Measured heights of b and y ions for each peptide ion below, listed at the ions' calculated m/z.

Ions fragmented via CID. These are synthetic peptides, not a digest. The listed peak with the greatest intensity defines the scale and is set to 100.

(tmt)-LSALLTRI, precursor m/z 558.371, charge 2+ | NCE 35
343.25 2 b1
430.29 1 b2
492.82 9 b7(2+)
501.32 100 b3
614.41 6 b4
615.42 2 y5
686.46 1 y6
727.49 7 b5
773.49 8 y7
828.54 3 b6

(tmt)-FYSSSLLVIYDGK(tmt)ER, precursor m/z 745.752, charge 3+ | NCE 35
331.21 2 y3(2+)
359.72 100 y4(2+)
377.24 9 b1
417.24 2 y5(2+)
498.77 2 y6(2+)
540.30 4 b2
555.31 11 y7(2+)
604.85 7 y8(2+)
627.33 22 b3
661.42 9 y3
714.37 13 b4
717.93 9 y10(2+)
718.44 27 y4
761.45 2 y11(2+)
801.40 11 b5
804.96 7 y12(2+)
833.47 9 y5
848.48 11 y13(2+)
914.48 22 b6
930.01 18 y14(2+)
966.55 4 b13(2+)
996.53 18 y6
1027.57 18 b7
1031.07 40 b14(2+)
1109.62 18 y7
1126.63 13 b8
1208.68 7 y8
1239.72 4 b9
1517.81 27 b11

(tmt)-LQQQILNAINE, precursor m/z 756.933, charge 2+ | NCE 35
262.10 26 y2
343.25 11 b1
375.19 16 y3
446.22 16 y4
471.31 16 b2
560.27 21 y5
599.37 21 b3
673.35 37 y6
727.43 58 b4
786.44 11 y7
840.51 58 b5
914.49 5 y8
953.60 79 b6
1042.55 11 y9
1067.64 53 b7
1138.68 63 b8
1170.61 5 y10
1251.76 100 b9

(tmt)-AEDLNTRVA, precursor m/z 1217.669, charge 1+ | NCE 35
430.25 3 b2
446.27 2 y4
545.28 17 b3
560.32 3 y5
658.36 6 b4
673.40 100 y6
772.40 9 b5
788.43 39 y7
873.45 5 b6
917.47 3 y8
1029.55 41 b7
1128.62 23 b8

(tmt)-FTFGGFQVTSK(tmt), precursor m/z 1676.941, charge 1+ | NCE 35
478.29 2 b2
564.36 20 y3
625.35 9 b3
663.42 14 y4
682.38 11 b4
739.40 18 b5
791.48 12 y5
886.47 33 b6
938.55 8 y6
995.57 16 y7
1014.52 100 b7
1052.59 38 y8
1113.59 83 b8
1199.66 30 y9
1214.64 48 b9
1300.71 59 y10
1301.67 29 b10

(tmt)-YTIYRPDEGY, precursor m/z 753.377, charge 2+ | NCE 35
393.23 5 b1
450.20 2 y7(2+)
463.77 8 b5(2+)
494.28 6 b2
512.29 1 b6(2+)
569.81 100 b7(2+)
580.22 7 y5
607.37 8 b3
634.33 16 b8(2+)
662.84 4 b9(2+)
736.33 2 y6
770.43 6 b4
899.39 5 y7
926.53 4 b5
1012.47 4 y8
1113.52 12 y9

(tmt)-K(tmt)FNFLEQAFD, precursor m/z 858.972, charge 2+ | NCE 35
554.85 9 b5(2+)
587.43 3 b1
619.37 35 b6(2+)
683.40 57 b7(2+)
718.92 100 b8(2+)
734.50 2 b2
792.45 38 b9(2+)
848.54 1 b3
995.61 5 b4
1108.69 7 b5
1237.73 9 b6
1365.79 2 b7
1436.83 1 b8

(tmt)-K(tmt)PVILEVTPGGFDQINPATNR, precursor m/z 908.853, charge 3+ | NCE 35
390.21 1 y3
392.28 2 b3(2+)
448.82 6 b4(2+)
505.36 9 b5(2+)
558.30 17 y5
569.88 40 b6(2+)
587.43 5 b1
619.42 50 b7(2+)
669.94 100 b8(2+)
672.34 14 y6
693.84 18 y13(2+)
718.47 1 b9(2+)
744.37 11 y14(2+)
746.98 6 b10(2+)
775.49 4 b11(2+)
783.55 1 b3
785.43 4 y7
793.90 1 y15(2+)
849.02 5 b12(2+)
896.63 6 b4
913.48 3 y8
970.57 5 b14(2+)
1009.72 3 b5
1027.11 11 b15(2+)
1028.51 7 y9
1069.57 1 y20(2+)
1084.13 20 b16(2+)
1138.76 4 b6
1168.17 3 b18(2+)
1175.58 3 y10
1218.70 2 b19(2+)
1232.60 4 y11
1237.83 8 b7
1275.72 2 b20(2+)
1289.62 5 y12
1338.88 20 b8
1386.68 45 y13
1487.72 6 y14
1586.79 2 y15

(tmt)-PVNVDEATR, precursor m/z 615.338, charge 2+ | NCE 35
175.12 2 y1
347.20 16 y3
426.29 9 b2
476.25 87 y4
540.33 10 b3
591.27 4 y5
639.40 8 b4
690.34 3 y6
754.43 100 b5
804.38 9 y7
883.47 25 b6
903.45 4 y8
954.51 11 b7
1055.56 10 b8

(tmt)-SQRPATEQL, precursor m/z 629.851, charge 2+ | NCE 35
260.16 2 y2
317.20 5 b1
385.23 3 b5(2+)
435.75 7 b6(2+)
445.26 6 b2
490.25 1 y4
500.27 100 b7(2+)
564.30 57 b8(2+)
601.36 21 b3
658.34 17 y6
769.45 3 b5
814.44 5 y7
870.50 3 b6
942.50 6 y8
999.54 10 b7
1127.60 1 b8

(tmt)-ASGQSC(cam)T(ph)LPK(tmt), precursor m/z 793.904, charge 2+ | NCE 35
301.21 8 b1
376.28 61 y1
388.24 7 b2
445.26 7 b3
464.23 7 y5(2+)
473.33 100 y2
507.75 3 y6(2+)
573.32 18 b4
586.41 57 y3
600.29 1 y8(2+)
643.80 9 y9(2+)
660.35 11 b5
767.43 17 y4
820.38 9 b6
927.46 5 y5
1001.40 1 b7
1014.49 9 y6
1114.48 16 b8
1199.57 5 y8
1211.53 5 b9
1286.60 6 y9

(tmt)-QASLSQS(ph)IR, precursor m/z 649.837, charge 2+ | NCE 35
288.20 100 y2
335.65 2 y5(2+)
358.23 75 b1
429.27 21 b2
435.71 2 y7(2+)
455.20 11 y3
471.23 3 y8(2+)
516.30 14 b3
583.26 20 y4
629.38 28 b4
670.29 14 y5
716.41 16 b5
783.38 5 y6
844.47 51 b6
870.41 14 y7
941.45 34 y8
1011.47 3 b7
1124.56 6 b8